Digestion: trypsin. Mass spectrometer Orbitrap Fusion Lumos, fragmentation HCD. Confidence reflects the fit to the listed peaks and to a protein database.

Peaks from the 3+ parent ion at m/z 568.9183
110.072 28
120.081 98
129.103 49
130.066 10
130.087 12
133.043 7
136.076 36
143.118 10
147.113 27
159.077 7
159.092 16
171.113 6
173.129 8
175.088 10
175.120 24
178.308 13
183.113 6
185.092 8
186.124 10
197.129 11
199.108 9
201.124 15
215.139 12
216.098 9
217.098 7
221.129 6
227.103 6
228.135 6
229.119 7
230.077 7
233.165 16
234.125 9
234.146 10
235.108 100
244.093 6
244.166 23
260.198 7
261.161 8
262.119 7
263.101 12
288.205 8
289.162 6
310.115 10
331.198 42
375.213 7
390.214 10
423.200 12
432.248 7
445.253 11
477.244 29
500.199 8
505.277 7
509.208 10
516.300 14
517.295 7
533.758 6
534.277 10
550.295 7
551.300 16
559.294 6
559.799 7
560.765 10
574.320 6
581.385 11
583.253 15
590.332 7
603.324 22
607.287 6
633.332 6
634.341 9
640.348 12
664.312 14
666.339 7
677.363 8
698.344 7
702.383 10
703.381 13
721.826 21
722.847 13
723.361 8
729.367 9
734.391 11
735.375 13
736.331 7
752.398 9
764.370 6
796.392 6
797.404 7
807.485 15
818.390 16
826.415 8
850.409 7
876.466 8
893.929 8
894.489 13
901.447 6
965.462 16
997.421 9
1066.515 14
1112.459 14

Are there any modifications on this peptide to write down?
No modifications to list.

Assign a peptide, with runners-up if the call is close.
DFDGGFTFDEKDPSK 0.99

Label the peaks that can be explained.
a2 235.108
immonium F 120.081
y1-H2O 129.103
y3 331.198
y1 147.113
y13 2+ 721.826
y8 965.462
y7 818.390
y12 2+ 664.312
y9 1066.515
y1-NH3 130.087
b2 263.101
y2 234.146
GGF internal 262.119
DGG internal 230.077
y9 2+ 533.758
y5 574.320
y10 2+ 607.287

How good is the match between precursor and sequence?
The calculated m/z equals 568.9178; accordingly, the error equals +0.9 ppm.

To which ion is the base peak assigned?
Assignment for m/z 235.108: a2, i.e. the first 2 residues (DF), charge 1+, minus CO.

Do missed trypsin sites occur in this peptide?
Cleavage was missed after K11, for a total of 1.